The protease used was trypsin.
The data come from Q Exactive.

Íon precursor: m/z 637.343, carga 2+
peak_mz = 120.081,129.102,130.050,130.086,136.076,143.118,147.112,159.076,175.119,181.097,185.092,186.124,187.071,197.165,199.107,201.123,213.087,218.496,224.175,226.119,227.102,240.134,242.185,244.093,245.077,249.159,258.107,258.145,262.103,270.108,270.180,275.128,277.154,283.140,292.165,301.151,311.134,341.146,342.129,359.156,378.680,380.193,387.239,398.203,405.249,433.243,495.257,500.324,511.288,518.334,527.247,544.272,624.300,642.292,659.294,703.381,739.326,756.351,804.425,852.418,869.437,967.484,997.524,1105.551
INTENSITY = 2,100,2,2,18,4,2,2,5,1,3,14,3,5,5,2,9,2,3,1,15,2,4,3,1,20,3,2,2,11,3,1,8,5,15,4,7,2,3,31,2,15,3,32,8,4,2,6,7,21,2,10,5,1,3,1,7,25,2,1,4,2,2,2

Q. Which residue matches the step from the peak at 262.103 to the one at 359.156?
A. The gap amounts to 97.053; the matching residue is proline (P) at residue mass 97.053.

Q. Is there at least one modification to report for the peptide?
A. No reportable modification.

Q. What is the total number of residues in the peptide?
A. Length: 11 residues.

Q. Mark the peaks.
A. y2+ 262.103; y3+ 359.156; y5+ 544.272; y6+ 659.294; y7+ 756.351; y7++ 378.680; y8+ 869.437; y9+ 997.524; b2+ 277.154; b3+ 405.249; b4+ 518.334; y2-H2O+ 244.093; y2-NH3+ 245.077; y3-H2O+ 341.146; y3-NH3+ 342.129; y5-NH3+ 527.247; y7-NH3+ 739.326; b3-H2O+ 387.239; b4-H2O+ 500.324; a2+ 249.159; internal PDG 270.108; internal DGK 301.151; internal PDGK 398.203; internal PDGKP 495.257; internal PDGKPE 624.300; Y immonium 136.076

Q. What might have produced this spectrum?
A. IYKIPDGKPEN (99%)

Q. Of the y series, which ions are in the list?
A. y2, y3, y5, y6, y7, y8 and y9.

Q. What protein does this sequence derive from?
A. Inorganic pyrophosphatase (AA0117_g6906, A0A177DNM8, Alternaria alternata), residues 192 to 202 (other genes whose proteins hold it: 3).

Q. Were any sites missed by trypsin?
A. Missed cleavages: 1; C-terminal to K3.